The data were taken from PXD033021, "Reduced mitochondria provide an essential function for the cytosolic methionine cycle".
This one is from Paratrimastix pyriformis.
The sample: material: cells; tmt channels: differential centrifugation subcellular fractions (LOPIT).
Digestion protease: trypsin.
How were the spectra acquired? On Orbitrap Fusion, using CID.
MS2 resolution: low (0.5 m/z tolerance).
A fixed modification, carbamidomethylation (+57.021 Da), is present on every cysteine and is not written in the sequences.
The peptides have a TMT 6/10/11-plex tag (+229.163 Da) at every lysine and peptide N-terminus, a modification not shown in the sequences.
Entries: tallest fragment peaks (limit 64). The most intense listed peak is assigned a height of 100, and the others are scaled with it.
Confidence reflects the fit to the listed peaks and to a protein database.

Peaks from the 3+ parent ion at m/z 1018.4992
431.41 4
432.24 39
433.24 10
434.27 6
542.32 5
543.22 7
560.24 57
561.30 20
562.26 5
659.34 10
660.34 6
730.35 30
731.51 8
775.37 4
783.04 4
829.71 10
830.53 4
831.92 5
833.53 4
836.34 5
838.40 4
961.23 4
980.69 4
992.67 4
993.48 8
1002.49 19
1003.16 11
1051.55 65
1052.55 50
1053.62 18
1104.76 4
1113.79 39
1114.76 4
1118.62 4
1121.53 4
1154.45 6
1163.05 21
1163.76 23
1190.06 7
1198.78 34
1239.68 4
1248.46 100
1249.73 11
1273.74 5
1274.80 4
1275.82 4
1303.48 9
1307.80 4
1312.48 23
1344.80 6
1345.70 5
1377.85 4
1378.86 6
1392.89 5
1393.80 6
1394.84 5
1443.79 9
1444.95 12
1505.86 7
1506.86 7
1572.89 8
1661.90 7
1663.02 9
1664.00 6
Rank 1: GFCLESGAPGTAQGVGSQQYVAVQPCR [99%]
Elemental formula: C127[13C]4H206N37[15N]O42S2
Precursor mass error: +2.0 ppm
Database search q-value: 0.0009
Taxon: Paratrimastix pyriformis
Observed mass: 3052.476 Da
Specificity: one end was not made by the enzyme
Residues the ladder does not order: G1-F2, C3-E5, S6-A8, P9-Q13, G14-V15, G16-S17, Q18-V21, P25-R27
Interpreted peaks:
- 432.24: y3
- 560.24: y4
- 659.34: y5
- 730.35: y6
- 1248.46: y10
- 1002.49: y19^2+
- 434.27: b2
- 836.34: b5
- 1051.55: b8
- 1505.86: b13
- 1661.90: b15
- 1163.05: b21^2+
- 542.32: y4-H2O
- 543.22: y4-NH3
- 433.24: y3 isotope
- 561.30: y4 isotope
- 731.51: y6 isotope
- 1052.55: b8 isotope
- 1506.86: b13 isotope
- 1663.02: b15 isotope